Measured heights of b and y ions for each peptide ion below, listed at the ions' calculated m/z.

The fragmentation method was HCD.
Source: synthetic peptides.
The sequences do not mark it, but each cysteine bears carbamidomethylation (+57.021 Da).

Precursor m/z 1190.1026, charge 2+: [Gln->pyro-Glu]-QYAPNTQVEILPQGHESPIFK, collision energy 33
1139.584 | 100 y10
1252.668 | 31 y11
658.283 | 30 b6
504.318 | 24 y4
294.181 | 23 y2
885.410 | 21 b8
591.350 | 20 y5
1494.795 | 18 y13
914.473 | 17 y8
1365.753 | 12 y12
1593.864 | 12 y14
720.393 | 10 y6
786.342 | 9 b7
857.452 | 9 y7
147.113 | 6 y1
557.235 | 6 b5
1017.536 | 5 y18^2+
570.296 | 4 y10^2+
1042.532 | 4 y9
1014.453 | 3 b9
346.140 | 2 b3
407.265 | 2 y3
443.193 | 2 b4
1043.516 | 2 b19^2+
626.838 | 1 y11^2+
911.989 | 1 y16^2+
1127.537 | 1 b10
1721.922 | 1 y15
1822.970 | 1 y16

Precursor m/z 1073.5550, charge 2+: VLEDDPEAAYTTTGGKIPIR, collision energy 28
787.930 | 100 y15^2+
385.256 | 33 y3
1206.684 | 26 y11
845.444 | 24 y16^2+
1043.621 | 24 y10
1277.721 | 21 y12
967.479 | 19 y18^2+
1574.854 | 18 y15
572.256 | 15 b5
902.957 | 11 y17^2+
940.426 | 11 b9
942.573 | 11 y9
1348.758 | 10 y13
213.160 | 9 b2
869.389 | 9 b8
498.340 | 8 y4
740.478 | 8 y7
1024.021 | 7 y19^2+
175.119 | 6 y1
841.525 | 6 y8
798.352 | 5 b7
1103.489 | 5 b10
683.456 | 4 y6
342.202 | 3 b3
674.883 | 3 y13^2+
1477.801 | 3 y14
1761.854 | 3 b17
457.229 | 1 b4

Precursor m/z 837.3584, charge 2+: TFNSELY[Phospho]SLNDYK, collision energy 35
249.123 | 100 b2
739.362 | 91 y6
310.176 | 86 y2
539.246 | 81 y4
982.392 | 77 y7
1095.476 | 70 y8
147.113 | 51 y1
652.330 | 40 y5
425.203 | 37 y3
363.166 | 18 b3
1311.550 | 18 y10
1135.471 | 17 b9

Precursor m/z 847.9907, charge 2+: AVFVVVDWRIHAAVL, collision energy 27
782.443 | 100 b14^2+
732.909 | 98 b13^2+
417.250 | 54 b4
1179.663 | 44 y10
1278.732 | 43 y11
318.181 | 42 b3
697.391 | 42 b12^2+
661.872 | 35 b11^2+
1080.595 | 30 y9
516.318 | 27 b5
965.568 | 25 y8
1185.678 | 22 b10
762.938 | 16 y13^2+
689.404 | 15 y12^2+
1322.737 | 15 b11
171.113 | 13 b2
132.102 | 10 y1

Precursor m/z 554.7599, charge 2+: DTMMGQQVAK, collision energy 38
630.357 | 100 y6
761.397 | 68 y7
217.082 | 67 b2
147.113 | 41 y1
218.150 | 37 y2
317.218 | 35 y3
445.277 | 19 y4
892.438 | 17 y8
348.122 | 9 b3
573.336 | 7 y5

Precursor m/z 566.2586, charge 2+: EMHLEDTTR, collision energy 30
436.217 | 100 y7^2+
734.368 | 64 y6
621.284 | 54 y5
398.149 | 31 b3
871.427 | 22 y7
377.214 | 18 y3
501.737 | 16 y8^2+
492.241 | 13 y4
175.119 | 9 y1
511.233 | 5 b4
755.303 | 2 b6
276.167 | 1 y2
640.276 | 1 b5

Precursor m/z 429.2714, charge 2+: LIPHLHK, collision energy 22
631.367 | 100 y5
316.187 | 93 y5^2+
227.175 | 29 b2
372.729 | 3 y6^2+
147.113 | 2 y1
284.172 | 2 y2
397.256 | 2 y3
534.315 | 2 y4
711.430 | 1 b6

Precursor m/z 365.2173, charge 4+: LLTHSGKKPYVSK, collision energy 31
593.329 | 100 y5
297.168 | 69 y5^2+
497.290 | 56 y9^2+
377.549 | 50 y10^3+
411.231 | 47 y11^3+
234.145 | 46 y2
565.819 | 46 y10^2+
616.343 | 34 y11^2+
333.213 | 31 y3
496.277 | 30 y4
147.113 | 27 y1
448.926 | 24 y12^3+
993.573 | 14 y9
721.424 | 13 y6
453.774 | 8 y8^2+
361.216 | 7 y6^2+
906.541 | 7 y8
227.175 | 5 b2
609.336 | 4 b6
425.263 | 3 y7^2+
331.862 | 2 y9^3+
849.519 | 1 y7

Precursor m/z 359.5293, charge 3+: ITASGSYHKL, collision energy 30
791.405 | 100 y7
396.206 | 69 y7^2+
397.256 | 58 y3
260.197 | 50 y2
704.373 | 50 y6
352.690 | 23 y6^2+
215.139 | 21 b2
431.725 | 21 y8^2+
647.351 | 18 y5
132.102 | 17 y1
560.319 | 14 y4
862.442 | 13 y8
324.179 | 9 y5^2+
473.243 | 5 b9^2+
482.248 | 5 y9^2+
373.208 | 4 b4

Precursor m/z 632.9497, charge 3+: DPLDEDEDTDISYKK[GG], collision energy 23
639.346 | 100 y4
1145.412 | 45 b10
552.314 | 24 y3
752.430 | 19 y5
786.339 | 18 y12^2+
929.337 | 18 b8
867.457 | 13 y6
376.719 | 12 y5^2+
814.310 | 11 b7
842.881 | 9 y13^2+
326.171 | 8 b3
389.251 | 8 y2
441.198 | 8 b4
570.241 | 8 b5
685.268 | 7 b6
1030.385 | 7 b9
213.087 | 6 b2
261.156 | 6 y1
320.177 | 5 y4^2+
484.756 | 5 y7^2+
728.826 | 5 y11^2+
434.232 | 4 y6^2+
664.304 | 4 y10^2+
542.269 | 2 y8^2+
968.505 | 2 y7
1258.496 | 2 b11
1083.532 | 1 y8

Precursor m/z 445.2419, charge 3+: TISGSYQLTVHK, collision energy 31
597.372 | 100 y5
284.172 | 87 y2
560.293 | 72 y10^2+
484.288 | 71 y4
725.430 | 59 y6
215.139 | 50 b2
888.494 | 33 y7
488.267 | 30 y8^2+
147.113 | 28 y1
383.240 | 27 y3
516.777 | 26 y9^2+
444.751 | 24 y7^2+
975.526 | 16 y8
1032.547 | 7 y9
363.219 | 5 y6^2+
446.225 | 4 b5
737.346 | 4 b7
302.171 | 3 b3
1119.579 | 3 y10
609.288 | 1 b6

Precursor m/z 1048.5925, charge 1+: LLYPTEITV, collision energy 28
659.361 | 100 y6
717.382 | 41 b6
822.424 | 40 y7
830.466 | 27 b7
227.175 | 11 b2
390.239 | 8 b3
931.513 | 7 b8
219.134 | 4 y2
588.339 | 3 b5
461.261 | 2 y4
487.292 | 2 b4
332.218 | 1 y3
562.308 | 1 y5

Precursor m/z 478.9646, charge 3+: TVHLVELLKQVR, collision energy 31
617.885 | 100 y10^2+
530.341 | 73 y4
549.356 | 53 y9^2+
984.620 | 53 y8
402.246 | 47 y3
643.425 | 33 y5
885.552 | 31 y7
492.814 | 29 y8^2+
338.182 | 25 b3
679.377 | 22 b6
756.509 | 20 y6
378.758 | 18 y6^2+
201.123 | 13 b2
451.266 | 13 b4
1097.704 | 13 y9
175.119 | 11 y1
443.279 | 11 y7^2+
792.461 | 11 b7
265.674 | 9 y4^2+
274.187 | 9 y2
322.216 | 9 y5^2+
550.335 | 9 b5

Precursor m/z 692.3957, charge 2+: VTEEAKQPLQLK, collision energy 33
598.392 | 100 y5
642.862 | 44 y11^2+
925.583 | 33 y8
260.197 | 32 y2
854.546 | 30 y7
786.399 | 27 b7
201.123 | 26 b2
147.113 | 24 y1
592.338 | 19 y10^2+
1054.625 | 19 y9
1183.668 | 19 y10
726.451 | 17 y6
388.255 | 15 y3
459.209 | 13 b4
530.246 | 11 b5
527.816 | 9 y9^2+
996.536 | 8 b9
658.341 | 7 b6
330.166 | 6 b3
501.340 | 6 y4
1124.595 | 6 b10
463.295 | 4 y8^2+
1284.716 | 4 y11
427.777 | 3 y7^2+
442.230 | 2 b8^2+
562.801 | 2 b10^2+
1237.679 | 2 b11
883.452 | 1 b8